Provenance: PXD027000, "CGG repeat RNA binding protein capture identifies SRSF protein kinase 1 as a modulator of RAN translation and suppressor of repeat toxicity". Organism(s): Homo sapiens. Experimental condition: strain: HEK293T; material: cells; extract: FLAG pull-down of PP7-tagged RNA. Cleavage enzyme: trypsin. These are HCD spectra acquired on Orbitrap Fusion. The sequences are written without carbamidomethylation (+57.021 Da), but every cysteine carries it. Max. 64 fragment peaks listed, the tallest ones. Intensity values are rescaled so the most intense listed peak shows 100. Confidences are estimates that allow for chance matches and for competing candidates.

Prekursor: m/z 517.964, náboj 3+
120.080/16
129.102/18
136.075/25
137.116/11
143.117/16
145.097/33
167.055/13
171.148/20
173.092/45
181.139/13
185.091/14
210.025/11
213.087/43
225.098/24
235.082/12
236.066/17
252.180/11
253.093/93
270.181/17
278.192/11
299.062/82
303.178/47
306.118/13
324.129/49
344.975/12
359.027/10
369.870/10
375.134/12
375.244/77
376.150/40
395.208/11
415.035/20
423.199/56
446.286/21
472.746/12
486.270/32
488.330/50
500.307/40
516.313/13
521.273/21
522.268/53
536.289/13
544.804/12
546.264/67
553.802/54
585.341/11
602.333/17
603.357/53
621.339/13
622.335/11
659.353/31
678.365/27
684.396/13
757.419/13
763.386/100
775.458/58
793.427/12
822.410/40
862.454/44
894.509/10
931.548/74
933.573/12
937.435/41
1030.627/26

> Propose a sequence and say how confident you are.
DHAVVVGVYR[+10.0083]PPPK[+8.0142]
Confidence: almost certain

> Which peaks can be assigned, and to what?
252.18 = y2; 446.29 = y4; 775.46 = y6; 931.55 = y8; 253.09 = b2; 324.13 = b3; 423.20 = b4; 522.27 = b5; 621.34 = b6; 553.80 = b10++; 602.33 = b11++; 137.12 = y1-H2O; 235.08 = b2-H2O; 306.12 = b3-H2O; 225.10 = a2; 270.18 = int AVV; 486.27 = int GVYR[+10.0083]; 136.08 = Imm-Y